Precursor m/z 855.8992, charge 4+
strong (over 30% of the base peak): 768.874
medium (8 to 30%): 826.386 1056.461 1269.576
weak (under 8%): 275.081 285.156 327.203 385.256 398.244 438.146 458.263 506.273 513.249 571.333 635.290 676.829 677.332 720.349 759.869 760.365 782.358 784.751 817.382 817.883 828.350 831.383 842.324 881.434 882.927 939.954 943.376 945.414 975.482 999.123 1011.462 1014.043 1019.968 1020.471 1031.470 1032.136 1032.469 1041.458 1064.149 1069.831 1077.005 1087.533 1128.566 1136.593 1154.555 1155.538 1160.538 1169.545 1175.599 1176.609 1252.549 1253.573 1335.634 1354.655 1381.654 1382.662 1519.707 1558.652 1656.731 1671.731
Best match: NVLTC(+57.02)H(+57.02)VC(+57.02)LDIC(+57.02)NIDPSC(+57.02)SLGSWRPSFR
Conf.: 55%
Also possible: (+57.02)-NVLTC(+57.02)HVC(+57.02)LDIC(+57.02)NIDPSC(+57.02)SLGSWRPSFR, probability 15%
Peak identities, assuming the first: 506.27 [y4], 676.83 [y11²⁺], 720.35 [y12²⁺], 768.87 [y13²⁺], 826.39 [y14²⁺], 882.93 [y15²⁺], 939.95 [y16²⁺], 1019.97 [y17²⁺], 1032.14 [y25³⁺], 1069.83 [y26³⁺], 327.20 [b3], 782.36 [b6], 881.43 [b7], 1041.46 [b8], 1154.56 [b9], 1269.58 [b10], 635.29 [b10²⁺], 1382.66 [b11], 1656.73 [b13], 975.48 [y8-NH3], 1175.60 [y10-NH3], 1335.63 [y11-NH3], 1519.71 [y13-NH3], 759.87 [y13-H2O²⁺], 760.37 [y13-NH3²⁺], 817.38 [y14-H2O²⁺], 817.88 [y14-NH3²⁺], 1011.46 [y17-NH3²⁺], 1252.55 [b10-NH3], 1354.66 [a11], 275.08 [int C(+57.02)N], 677.33 [y11²⁺ iso1], 1020.47 [y17²⁺ iso1], 1032.47 [y25³⁺ iso1], 1176.61 [y10-NH3 iso1]

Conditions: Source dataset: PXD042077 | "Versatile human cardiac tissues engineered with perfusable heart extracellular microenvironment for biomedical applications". Sample organism: Sus scrofa domesticus. The protease here was trypsin. MS2 spectra: HCD, acquired on Q Exactive HF.